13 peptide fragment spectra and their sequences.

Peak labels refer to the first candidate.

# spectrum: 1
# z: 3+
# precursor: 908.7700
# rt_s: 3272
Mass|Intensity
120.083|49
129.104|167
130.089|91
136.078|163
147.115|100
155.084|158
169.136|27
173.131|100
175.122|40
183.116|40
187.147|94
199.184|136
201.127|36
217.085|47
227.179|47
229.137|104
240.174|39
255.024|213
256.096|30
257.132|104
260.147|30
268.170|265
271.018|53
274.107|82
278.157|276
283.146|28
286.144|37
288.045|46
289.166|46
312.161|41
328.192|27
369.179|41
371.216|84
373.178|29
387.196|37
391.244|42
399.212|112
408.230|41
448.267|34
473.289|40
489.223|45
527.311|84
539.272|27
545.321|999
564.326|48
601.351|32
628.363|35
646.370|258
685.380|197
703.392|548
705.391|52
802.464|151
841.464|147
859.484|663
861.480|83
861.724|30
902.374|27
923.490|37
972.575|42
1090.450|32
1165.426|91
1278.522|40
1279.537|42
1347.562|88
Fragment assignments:
  147.115 y(1) +K
  278.157 y(2) +M
  391.244 y(3) +I
  448.267 y(4) +G
  545.321 y(5) +P
  646.370 y(6) +T
  703.392 y(7) +G
  802.464 y(8) +V
  859.484 y(9) +G
  972.575 y(10) +I
  129.104 y(1)-18
  130.089 y(1)-17
  260.147 y(2)-18
  628.363 y(6)-18
  685.380 y(7)-18
  155.084 internal-PG
  173.131 internal-IS-28
  183.116 internal-IS-18
  201.127 internal-IS
  217.085 internal-DT
  256.096 internal-GDT-18
  268.170 internal-PGI
  274.107 internal-GDT
  286.144 internal-LGD
  373.178 internal-SLGD
  387.196 internal-LGDT
  399.212 internal-PGIM
  120.083 imm. F
  136.078 imm. Y
Proposed peptides:
1) KFYSMGC[Carbamidomethyl]YEISLGDTIGVGTPGIMK - fairly confident, 90%
Share of listed intensity explained: 69%
Neutral mass: 2723.288 Da

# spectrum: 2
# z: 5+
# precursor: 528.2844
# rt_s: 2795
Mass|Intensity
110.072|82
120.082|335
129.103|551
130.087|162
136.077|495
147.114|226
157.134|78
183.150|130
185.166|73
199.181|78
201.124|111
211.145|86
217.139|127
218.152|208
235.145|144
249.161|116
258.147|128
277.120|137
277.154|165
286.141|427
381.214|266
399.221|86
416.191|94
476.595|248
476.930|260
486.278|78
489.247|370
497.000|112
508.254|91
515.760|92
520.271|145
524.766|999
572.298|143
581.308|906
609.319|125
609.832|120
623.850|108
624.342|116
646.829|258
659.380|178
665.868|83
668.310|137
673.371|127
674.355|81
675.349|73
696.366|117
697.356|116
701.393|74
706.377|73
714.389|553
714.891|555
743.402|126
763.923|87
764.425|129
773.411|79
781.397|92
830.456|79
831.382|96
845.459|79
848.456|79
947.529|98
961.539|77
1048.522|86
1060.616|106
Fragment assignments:
  147.114 y(1) +K
  218.152 y(2) +A
  381.214 y(3) +Y
  489.247 y(8)^2+
  1048.522 y(9) +A
  524.766 y(9)^2+
  581.308 y(10)^2+ +L
  646.829 y(11)^2+ +M
  696.366 y(12)^2+ +V
  286.141 b(3) +N[Deamidated]GI
  399.221 b(4) +I
  743.402 b(7) +KTD
  673.371 b(12)^2+
  129.103 y(1)-18
  130.087 y(1)-17
  201.124 y(2)-17
  515.760 y(9)-18^2+
  572.298 y(10)-18^2+
  258.147 a(3)
  277.120 internal-FE
  110.072 imm. H
  120.082 imm. F
  136.077 imm. Y
Proposed peptides:
1) N[Deamidated]GIIKTDKVFEVMLATDRSHYAK - confident, 99%
Share of listed intensity explained: 54%
Neutral mass: 2636.386 Da

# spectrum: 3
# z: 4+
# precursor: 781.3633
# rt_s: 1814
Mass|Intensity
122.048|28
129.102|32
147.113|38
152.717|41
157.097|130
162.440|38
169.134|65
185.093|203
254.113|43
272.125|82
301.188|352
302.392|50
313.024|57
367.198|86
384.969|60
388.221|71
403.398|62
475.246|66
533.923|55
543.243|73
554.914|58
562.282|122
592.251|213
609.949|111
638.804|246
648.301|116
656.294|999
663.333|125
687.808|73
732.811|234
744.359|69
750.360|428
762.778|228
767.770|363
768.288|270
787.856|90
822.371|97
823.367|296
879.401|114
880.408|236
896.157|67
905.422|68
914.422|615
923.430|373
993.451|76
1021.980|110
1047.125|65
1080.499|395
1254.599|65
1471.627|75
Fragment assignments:
  147.113 y(1) +K
  301.188 y(3) +PG
  388.221 y(4) +S
  475.246 y(5) +S
  562.282 y(6) +S
  663.333 y(7) +T
  750.360 y(8) +S
  879.401 y(9) +E
  993.451 y(10) +N
  1080.499 y(11) +S
  638.804 y(13)^2+ +PV
  185.093 b(2) +SP
  272.125 b(3) +S
  543.243 b(6) +PSS
  823.367 b(17)^2+
  923.430 b(19)^2+ +IS
  648.301 b(20)^3+ +P
  129.102 y(1)-18
  787.856 y(16)-17^2+
  254.113 b(3)-18
  914.422 b(19)-18^2+
  157.097 a(2)
  880.408 y(9) isotope
Proposed peptides:
1) SPSPSSPAAVNHHSSSDISPVSNESTSSSPGK selected as M+1 - fairly confident, 90%
Share of listed intensity explained: 54%
Neutral mass: 3121.424 Da (M+1 peak)

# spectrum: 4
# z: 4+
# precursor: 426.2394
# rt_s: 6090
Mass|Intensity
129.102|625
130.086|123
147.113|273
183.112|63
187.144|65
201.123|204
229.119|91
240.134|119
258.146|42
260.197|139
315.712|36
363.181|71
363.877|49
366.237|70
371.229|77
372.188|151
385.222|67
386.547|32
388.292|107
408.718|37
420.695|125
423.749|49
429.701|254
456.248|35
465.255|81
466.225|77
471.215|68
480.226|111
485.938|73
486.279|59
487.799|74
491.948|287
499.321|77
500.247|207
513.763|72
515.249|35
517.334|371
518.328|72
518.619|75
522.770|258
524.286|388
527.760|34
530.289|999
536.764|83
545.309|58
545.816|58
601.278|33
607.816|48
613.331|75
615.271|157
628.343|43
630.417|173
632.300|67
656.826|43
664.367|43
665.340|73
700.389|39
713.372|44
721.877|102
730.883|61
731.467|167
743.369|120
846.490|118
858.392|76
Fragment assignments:
  147.113 y(1) +K
  260.197 y(2) +L
  388.292 y(3) +K
  517.334 y(4) +E
  630.417 y(5) +I
  315.712 y(5)^2+
  731.467 y(6) +T
  366.237 y(6)^2+
  846.490 y(7) +D
  423.749 y(7)^2+
  487.799 y(8)^2+ +K
  545.309 y(9)^2+ +D
  363.877 y(9)^3+
  491.948 y(12)^3+ +LRD
  530.289 y(13)^3+ +D
  229.119 b(2) +LD
  613.331 b(5) +LRD
  536.764 b(9)^2+
  721.877 b(12)^2+ +IEK
  129.102 y(1)-18
  130.086 y(1)-17
  499.321 y(4)-18
  527.760 b(9)-18^2+
  713.372 b(12)-17^2+
  201.123 a(2)
  240.134 internal-EK-18
  258.146 internal-EK
  371.229 internal-IEK
  385.222 internal-DLR
  500.247 internal-DLRD
  545.816 y(9)^2+ isotope
Proposed peptides:
1) LDLRDDKDTIEKLK - confident, 99%
Share of listed intensity explained: 62%
Neutral mass: 1700.928 Da

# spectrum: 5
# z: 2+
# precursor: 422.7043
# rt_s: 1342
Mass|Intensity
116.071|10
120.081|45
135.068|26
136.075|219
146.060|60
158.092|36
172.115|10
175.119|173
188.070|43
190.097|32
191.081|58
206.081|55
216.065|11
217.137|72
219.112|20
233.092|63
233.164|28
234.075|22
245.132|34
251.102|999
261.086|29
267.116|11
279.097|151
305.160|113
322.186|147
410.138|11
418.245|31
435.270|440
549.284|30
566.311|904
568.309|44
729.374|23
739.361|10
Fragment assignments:
  175.119 y(1) +R
  322.186 y(2) +F
  435.270 y(3) +L
  566.311 y(4) +M
  729.374 y(5) +Y
  279.097 b(2) +DY
  410.138 b(3) +M
  158.092 y(1)-17
  305.160 y(2)-17
  418.245 y(3)-17
  549.284 y(4)-17
  261.086 b(2)-18
  251.102 a(2)
  217.137 internal-ML-28
  245.132 internal-ML
  120.081 imm. F
  136.075 imm. Y
Proposed peptides:
1) DYMLFR - confident, 99%
Share of listed intensity explained: 87%
Neutral mass: 843.394 Da

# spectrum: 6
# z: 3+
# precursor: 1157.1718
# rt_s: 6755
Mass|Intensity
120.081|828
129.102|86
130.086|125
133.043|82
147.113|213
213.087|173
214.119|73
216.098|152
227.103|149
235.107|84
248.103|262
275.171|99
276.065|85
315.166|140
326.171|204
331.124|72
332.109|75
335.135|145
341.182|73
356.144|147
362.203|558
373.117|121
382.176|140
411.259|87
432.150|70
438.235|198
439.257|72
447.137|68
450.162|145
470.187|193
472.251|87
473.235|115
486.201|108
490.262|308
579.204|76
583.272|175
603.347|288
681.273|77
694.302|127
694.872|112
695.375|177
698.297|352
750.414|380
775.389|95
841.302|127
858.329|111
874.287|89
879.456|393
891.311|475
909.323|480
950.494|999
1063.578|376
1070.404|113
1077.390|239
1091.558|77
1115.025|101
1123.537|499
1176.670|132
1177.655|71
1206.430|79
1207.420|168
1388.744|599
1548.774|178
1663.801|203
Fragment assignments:
  147.113 y(1) +K
  275.171 y(2) +Q
  362.203 y(3) +S
  490.262 y(4) +Q
  603.347 y(5) +L
  750.414 y(6) +F
  879.456 y(7) +E
  950.494 y(8) +A
  1063.578 y(9) +I
  1176.670 y(10) +L
  1388.744 y(12) +PD
  694.872 y(12)^2+
  1548.774 y(13) +C[Carbamidomethyl]
  1663.801 y(14) +D
  1123.537 y(19)^2+
  248.103 b(2) +[Carbamyl]-GF
  335.135 b(3) +S
  450.162 b(4) +D
  579.204 b(5) +E
  909.323 b(8) +DNT
  129.102 y(1)-18
  130.086 y(1)-17
  472.251 y(4)-18
  473.235 y(4)-17
  1115.025 y(19)-17^2+
  432.150 b(4)-18
  891.311 b(8)-18
  1077.390 b(9)-18
  1206.430 b(10)-18
  1207.420 b(10)-17
  213.087 internal-PD
  216.098 internal-NT
  227.103 internal-EP
  235.107 internal-FS
  276.065 internal-DC[Carbamidomethyl]
  326.171 internal-PDL
  331.124 internal-DNT
  332.109 internal-SDE
  356.144 internal-EPE
  373.117 internal-DC[Carbamidomethyl]P
  439.257 internal-PDLI
  447.137 internal-SDED
  470.187 internal-PEEN
  486.201 internal-LDC[Carbamidomethyl]P
  583.272 internal-PEENL
  698.297 internal-PEENLD
  120.081 imm. F
  133.043 imm. C(cam)
  695.375 y(12)^2+ isotope
Proposed peptides:
1) [Carbamyl]-GFSDEDNTWEPEENLDC[Carbamidomethyl]PDLIAEFLQSQK - confident, 99%
Share of listed intensity explained: 88%
Neutral mass: 3468.494 Da

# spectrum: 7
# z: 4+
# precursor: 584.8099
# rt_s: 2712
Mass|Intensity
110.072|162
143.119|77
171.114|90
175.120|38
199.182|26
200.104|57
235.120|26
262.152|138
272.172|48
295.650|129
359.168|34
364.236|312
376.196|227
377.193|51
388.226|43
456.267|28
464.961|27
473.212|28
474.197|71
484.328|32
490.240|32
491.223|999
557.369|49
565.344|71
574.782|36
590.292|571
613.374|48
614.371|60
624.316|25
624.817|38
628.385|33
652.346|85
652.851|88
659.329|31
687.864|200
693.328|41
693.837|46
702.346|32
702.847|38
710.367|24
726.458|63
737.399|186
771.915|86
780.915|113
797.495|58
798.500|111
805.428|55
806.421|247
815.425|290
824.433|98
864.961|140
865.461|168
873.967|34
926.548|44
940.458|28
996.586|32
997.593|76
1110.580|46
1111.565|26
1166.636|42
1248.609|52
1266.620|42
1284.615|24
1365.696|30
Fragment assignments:
  175.120 y(1) +R
  262.152 y(2) +S
  376.196 y(3) +N
  491.223 y(4) +N[Deamidated]
  590.292 y(5) +V
  295.650 y(5)^2+
  659.329 y(12)^2+
  364.236 b(3) +LIH
  805.428 b(7)
  1166.636 b(10) +ITF
  652.346 b(11)^2+ +H
  687.864 b(12)^2+ +A
  737.399 b(13)^2+ +V
  780.915 b(14)^2+ +S
  824.433 b(15)^2+ +S
  873.967 b(16)^2+ +V
  359.168 y(3)-17
  473.212 y(4)-18
  474.197 y(4)-17
  771.915 b(14)-18^2+
  815.425 b(15)-18^2+
  864.961 b(16)-18^2+
  865.461 b(16)-17^2+
  199.182 a(2)
  143.119 internal-AV-28
  171.114 internal-AV
  235.120 internal-HP
  110.072 imm. H
  652.851 b(11)^2+ isotope
Proposed peptides:
1) LIHPTENITFHAVSSVVN[Deamidated]NSR - fairly confident, 90%
2) LIHPTENITFHAVSSVVNN[Deamidated]SR - doubtful, 5%
The fragments leave the site open.
Share of listed intensity explained: 72%
Neutral mass: 2335.210 Da

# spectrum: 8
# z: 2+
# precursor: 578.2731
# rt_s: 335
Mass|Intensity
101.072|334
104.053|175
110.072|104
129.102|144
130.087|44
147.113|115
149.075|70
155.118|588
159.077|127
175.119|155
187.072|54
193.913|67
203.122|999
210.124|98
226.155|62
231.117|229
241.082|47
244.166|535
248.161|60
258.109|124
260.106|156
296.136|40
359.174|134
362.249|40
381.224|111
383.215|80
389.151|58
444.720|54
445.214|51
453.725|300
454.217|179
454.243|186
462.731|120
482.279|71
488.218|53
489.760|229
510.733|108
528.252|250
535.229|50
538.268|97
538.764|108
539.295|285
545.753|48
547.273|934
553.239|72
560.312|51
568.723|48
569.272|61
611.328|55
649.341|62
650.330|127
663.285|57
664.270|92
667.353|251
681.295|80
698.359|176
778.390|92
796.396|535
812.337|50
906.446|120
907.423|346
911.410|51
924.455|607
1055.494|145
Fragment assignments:
  147.113 y(1) +K
  244.166 y(2) +P
  381.224 y(3) +H
  539.295 y(5) +GT
  667.353 y(6) +Q
  796.396 y(7) +E
  924.455 y(8) +Q
  462.731 y(8)^2+
  1055.494 y(9) +M
  528.252 y(9)^2+
  231.117 b(2) +VM
  359.174 b(3) +Q
  488.218 b(4) +E
  911.410 b(8)
  129.102 y(1)-18
  130.087 y(1)-17
  226.155 y(2)-18
  649.341 y(6)-18
  650.330 y(6)-17
  778.390 y(7)-18
  906.446 y(8)-18
  907.423 y(8)-17
  453.725 y(8)-18^2+
  454.217 y(8)-17^2+
  203.122 a(2)
  569.272 parent-17^2+
  159.077 internal-GT
  258.109 internal-QE
  260.106 internal-MQ
  296.136 internal-GTH
  389.151 internal-MQE
  101.072 imm. Q
  104.053 imm. M
  110.072 imm. H
Proposed peptides:
1) VMQEQGTHPK selected as M+1 - fairly confident, 90%
Share of listed intensity explained: 65%
Neutral mass: 1154.532 Da (M+1 peak)

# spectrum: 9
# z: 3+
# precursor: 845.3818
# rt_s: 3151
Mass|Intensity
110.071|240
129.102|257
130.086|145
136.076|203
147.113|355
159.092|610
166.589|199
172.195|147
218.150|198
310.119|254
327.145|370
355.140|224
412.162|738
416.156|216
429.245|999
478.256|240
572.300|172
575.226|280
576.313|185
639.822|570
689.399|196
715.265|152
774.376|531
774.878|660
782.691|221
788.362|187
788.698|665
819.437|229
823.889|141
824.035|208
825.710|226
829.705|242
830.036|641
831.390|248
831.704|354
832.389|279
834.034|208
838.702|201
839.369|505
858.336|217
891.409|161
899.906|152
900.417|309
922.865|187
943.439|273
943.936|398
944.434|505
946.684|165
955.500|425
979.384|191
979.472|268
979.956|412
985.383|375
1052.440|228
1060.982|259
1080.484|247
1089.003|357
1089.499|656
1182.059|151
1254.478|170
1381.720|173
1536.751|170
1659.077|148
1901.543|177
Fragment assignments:
  147.113 y(1) +K
  218.150 y(2) +A
  429.245 y(4) +PN
  576.313 y(5) +F
  689.399 y(6) +L
  955.500 y(8) +HE
  478.256 y(8)^2+
  639.822 y(10)^2+ +HW
  774.376 y(13)^2+ +GPD
  831.390 y(14)^2+ +N
  943.439 y(16)^2+ +SH
  1089.003 y(19)^2+ +GYA
  788.362 y(20)^3+ +W
  129.102 y(1)-18
  130.086 y(1)-17
  891.409 y(15)-17^2+
  1080.484 y(19)-17^2+
  839.369 parent-18^3+
  110.071 imm. H
  136.076 imm. Y
  159.092 imm. W
  774.878 y(13)^2+ isotope
  943.936 y(16)^2+ isotope
  944.434 y(16)^2+ 2nd isotope
  1089.499 y(19)^2+ isotope
Proposed peptides:
1) [Acetyl]-EWGYASHNGPDHWHELFPNAK - confident, 99%
Share of listed intensity explained: 48%
Neutral mass: 2533.124 Da

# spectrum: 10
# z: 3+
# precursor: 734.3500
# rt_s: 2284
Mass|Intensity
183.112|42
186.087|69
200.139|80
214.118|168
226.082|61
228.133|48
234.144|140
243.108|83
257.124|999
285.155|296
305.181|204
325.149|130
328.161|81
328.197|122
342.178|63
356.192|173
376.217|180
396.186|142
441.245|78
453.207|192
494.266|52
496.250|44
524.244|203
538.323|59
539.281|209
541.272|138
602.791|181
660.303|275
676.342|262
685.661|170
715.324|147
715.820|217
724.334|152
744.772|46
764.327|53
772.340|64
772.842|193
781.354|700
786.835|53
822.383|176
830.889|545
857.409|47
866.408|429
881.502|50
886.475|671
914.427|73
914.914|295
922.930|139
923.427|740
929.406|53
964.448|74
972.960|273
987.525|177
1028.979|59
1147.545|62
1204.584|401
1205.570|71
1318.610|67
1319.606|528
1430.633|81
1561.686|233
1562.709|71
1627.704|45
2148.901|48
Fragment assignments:
  234.144 y(2) +SK
  305.181 y(3) +A
  376.217 y(4) +A
  539.281 y(5) +Y
  676.342 y(6) +H
  886.475 y(8) +PL
  987.525 y(9) +T
  494.266 y(9)^2+
  1147.545 y(10) +C[Carbamidomethyl]
  1204.584 y(11) +G
  602.791 y(11)^2+
  1319.606 y(12) +N[Deamidated]
  660.303 y(12)^2+
  724.334 y(13)^2+ +Q
  781.354 y(14)^2+ +N
  830.889 y(15)^2+ +V
  866.408 y(16)^2+ +A
  923.427 y(17)^2+ +N
  972.960 y(18)^2+ +V
  257.124 b(3) +GAQ
  356.192 b(4) +V
  541.272 b(6) +NA
  1430.633 y(13)-17
  715.324 y(13)-18^2+
  715.820 y(13)-17^2+
  772.842 y(14)-17^2+
  822.383 y(15)-17^2+
  857.409 y(16)-18^2+
  914.427 y(17)-18^2+
  914.914 y(17)-17^2+
  964.448 y(18)-17^2+
  453.207 b(5)-17
  524.244 b(6)-17
  328.197 a(4)
  186.087 internal-NA
  200.139 internal-QV-28
  214.118 internal-VN
  228.133 internal-QV
  243.108 internal-NQ
  285.155 internal-VNA
  342.178 internal-QVN
Proposed peptides:
1) GAQVNAVNQN[Deamidated]GC[Carbamidomethyl]TPLHYAASK - confident, 99%
Share of listed intensity explained: 84%
Neutral mass: 2200.028 Da

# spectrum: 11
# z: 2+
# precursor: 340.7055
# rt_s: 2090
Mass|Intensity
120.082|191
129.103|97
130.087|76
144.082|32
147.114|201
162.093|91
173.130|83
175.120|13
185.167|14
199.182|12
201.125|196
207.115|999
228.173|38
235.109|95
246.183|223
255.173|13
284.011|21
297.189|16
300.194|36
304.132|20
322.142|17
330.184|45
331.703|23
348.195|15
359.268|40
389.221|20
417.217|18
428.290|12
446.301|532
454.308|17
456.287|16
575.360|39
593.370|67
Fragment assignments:
  147.114 y(1) +K
  246.183 y(2) +V
  359.268 y(3) +L
  446.301 y(4) +S
  593.370 y(5) +F
  297.189 y(5)^2+
  235.109 b(2) +SF
  322.142 b(3) +S
  129.103 y(1)-18
  130.087 y(1)-17
  228.173 y(2)-18
  428.290 y(4)-18
  575.360 y(5)-18
  304.132 b(3)-18
  417.217 b(4)-18
  207.115 a(2)
  331.703 parent-18^2+
  173.130 internal-SL-28
  201.125 internal-SL
  300.194 internal-SLV
  330.184 internal-FSL-18
  348.195 internal-FSL
  120.082 imm. F
Proposed peptides:
1) SFSLVK - confident, 99%
Share of listed intensity explained: 93%
Neutral mass: 679.396 Da

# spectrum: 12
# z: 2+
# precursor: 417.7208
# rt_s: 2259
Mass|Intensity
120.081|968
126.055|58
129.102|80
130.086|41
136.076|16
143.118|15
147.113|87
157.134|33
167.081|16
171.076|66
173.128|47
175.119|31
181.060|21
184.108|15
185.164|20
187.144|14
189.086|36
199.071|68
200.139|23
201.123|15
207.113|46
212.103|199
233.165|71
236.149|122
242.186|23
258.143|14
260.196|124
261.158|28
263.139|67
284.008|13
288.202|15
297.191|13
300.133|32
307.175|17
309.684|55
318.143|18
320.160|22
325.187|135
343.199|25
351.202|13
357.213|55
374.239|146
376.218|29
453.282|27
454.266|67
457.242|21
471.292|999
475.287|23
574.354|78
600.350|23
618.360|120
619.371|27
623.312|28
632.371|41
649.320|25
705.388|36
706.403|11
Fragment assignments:
  147.113 y(1) +K
  260.196 y(2) +L
  374.239 y(3) +N
  471.292 y(4) +P
  236.149 y(4)^2+
  618.360 y(5) +F
  309.684 y(5)^2+
  705.388 y(6) +S
  129.102 y(1)-18
  130.086 y(1)-17
  242.186 y(2)-18
  357.213 y(3)-17
  453.282 y(4)-18
  454.266 y(4)-17
  199.071 b(2)-18
  189.086 a(2)
  184.108 internal-PN-28
  212.103 internal-PN
  325.187 internal-PNL
  120.081 imm. F
Proposed peptides:
1) ESFPNLK - confident, 99%
Share of listed intensity explained: 76%
Neutral mass: 833.427 Da

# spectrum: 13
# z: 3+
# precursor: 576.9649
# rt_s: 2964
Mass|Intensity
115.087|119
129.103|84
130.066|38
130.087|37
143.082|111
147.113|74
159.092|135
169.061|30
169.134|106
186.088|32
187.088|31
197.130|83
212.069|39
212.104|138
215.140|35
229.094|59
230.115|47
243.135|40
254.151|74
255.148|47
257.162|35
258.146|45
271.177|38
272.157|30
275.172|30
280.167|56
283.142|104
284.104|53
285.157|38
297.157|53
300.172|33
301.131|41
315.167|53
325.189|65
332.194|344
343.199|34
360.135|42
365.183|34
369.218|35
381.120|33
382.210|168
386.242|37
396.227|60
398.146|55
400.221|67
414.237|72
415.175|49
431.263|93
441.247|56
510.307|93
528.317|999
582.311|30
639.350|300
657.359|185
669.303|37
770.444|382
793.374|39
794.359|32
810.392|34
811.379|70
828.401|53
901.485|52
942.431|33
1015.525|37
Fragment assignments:
  147.113 y(1) +K
  275.172 y(2) +Q
  332.194 y(3) +G
  431.263 y(4) +V
  528.317 y(5) +P
  657.359 y(6) +E
  770.444 y(7) +L
  901.485 y(8) +M
  1015.525 y(9) +N
  143.082 b(2) +AA
  230.115 b(3) +S
  414.237 b(5) +AL
  828.401 b(8) +WNN
  129.103 y(1)-18
  130.087 y(1)-17
  257.162 y(2)-18
  258.146 y(2)-17
  315.167 y(3)-17
  639.350 y(6)-18
  212.104 b(3)-18
  283.142 b(4)-18
  396.227 b(5)-18
  582.311 b(6)-18
  810.392 b(8)-18
  811.379 b(8)-17
  115.087 a(2)
  386.242 a(5)
  169.134 internal-PV-28
  186.088 internal-GQ
  197.130 internal-PV
  215.140 internal-LE-28
  229.094 internal-NN
  243.135 internal-LE
  254.151 internal-PVG
  285.157 internal-VGQ
  300.172 internal-LW
  301.131 internal-WN
  343.199 internal-ASAL
  360.135 internal-NNM
  382.210 internal-PVGQ
  415.175 internal-WNN
  159.092 imm. W
Proposed peptides:
1) AASALWNNMLEPVGQK - confident, 99%
Share of listed intensity explained: 82%
Neutral mass: 1727.873 Da

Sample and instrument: Sampled organism(s): Homo sapiens. Digestion: trypsin. The method of fragmentation was HCD.